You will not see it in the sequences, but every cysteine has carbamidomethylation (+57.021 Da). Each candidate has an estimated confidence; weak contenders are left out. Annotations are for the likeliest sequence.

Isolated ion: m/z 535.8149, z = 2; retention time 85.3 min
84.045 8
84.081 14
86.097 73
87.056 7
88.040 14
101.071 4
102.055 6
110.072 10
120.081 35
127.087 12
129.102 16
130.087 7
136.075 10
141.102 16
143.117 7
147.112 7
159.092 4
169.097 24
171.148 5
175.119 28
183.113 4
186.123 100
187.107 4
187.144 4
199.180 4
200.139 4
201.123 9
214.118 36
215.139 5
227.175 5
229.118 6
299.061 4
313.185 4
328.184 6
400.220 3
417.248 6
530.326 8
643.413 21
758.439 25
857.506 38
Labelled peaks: 175.119 y1 +R | 417.248 y3 +LE | 530.326 y4 +L | 643.413 y5 +L | 758.439 y6 +D | 857.506 y7 +V | 214.118 b2 +NV | 313.185 b3 +V | 400.220 y3-17 | 87.056 a1 | 186.123 a2 | 199.180 int. LL-28 | 201.123 int. DL-28 | 227.175 int. LL | 229.118 int. DL | 328.184 int. VDL | 84.045 immonium E-18 | 86.097 immonium L/I | 88.040 immonium D | 102.055 immonium E
Suggested sequence: NVVDLLLER
Estimated confidence: 99%
Formula: C47H83N13O15; Calculated mass: 1069.6132 Da; Protein match: CobN/magnesium chelatase domain-containing protein (PANT1444_LOCUS16358, A0A7S0F2E2); Taxon: Phaeocystis antarctica; Observed mass: 1069.615 Da; Residues whose order the peaks leave open: N1-V2, L7-E8

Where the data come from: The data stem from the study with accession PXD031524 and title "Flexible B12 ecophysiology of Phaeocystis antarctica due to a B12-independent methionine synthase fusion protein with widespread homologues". The biological source of the sample is Phaeocystis antarctica. The proteins had been digested by trypsin. Instrument: Q Exactive.